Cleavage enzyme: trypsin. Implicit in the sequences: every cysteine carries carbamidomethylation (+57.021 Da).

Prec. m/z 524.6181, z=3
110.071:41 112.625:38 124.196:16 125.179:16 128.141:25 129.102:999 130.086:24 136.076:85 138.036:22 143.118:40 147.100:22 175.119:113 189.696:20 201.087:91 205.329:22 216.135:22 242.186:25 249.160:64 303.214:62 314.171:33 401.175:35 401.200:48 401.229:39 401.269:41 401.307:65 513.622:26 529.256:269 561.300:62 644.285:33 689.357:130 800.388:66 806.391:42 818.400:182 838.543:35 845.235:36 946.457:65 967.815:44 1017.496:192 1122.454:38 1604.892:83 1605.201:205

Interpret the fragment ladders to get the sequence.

The precursor m/z of 524.6181 at charge 3+ translates to a neutral mass of 1570.832 Da.

y series, C-terminal end first, starting from the mass of water plus a proton (19.018):
y1 175.119: +156.101 = R
y2 303.214: +128.095 = K
y4 561.300: +258.086 = possibly E + E
y5 689.357: +128.057 = Q
y6 818.400: +129.043 = E
y7 946.457: +128.057 = Q
y8 1017.496: +71.039 = A
Taking the last y ion from MH+ leaves 554.34 = a gap that this step does not resolve

Partial sequence: [554.34]AQEQ[258.086]KR.

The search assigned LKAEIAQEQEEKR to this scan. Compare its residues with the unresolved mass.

LKAEI accounts for the 554.34 gap (calc. 554.343).
EE accounts for the 258.086 gap (calc. 258.085).
Its calculated mass is 1570.831 Da, and the precursor gives 1570.832.

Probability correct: 98%
Fragment matches: 175.119 is y1; 303.214 is y2; 561.300 is y4; 689.357 is y5; 818.400 is y6; 946.457 is y7; 1017.496 is y8; 242.186 is b2; 800.388 is y6-H2O; 314.171 is internal AEI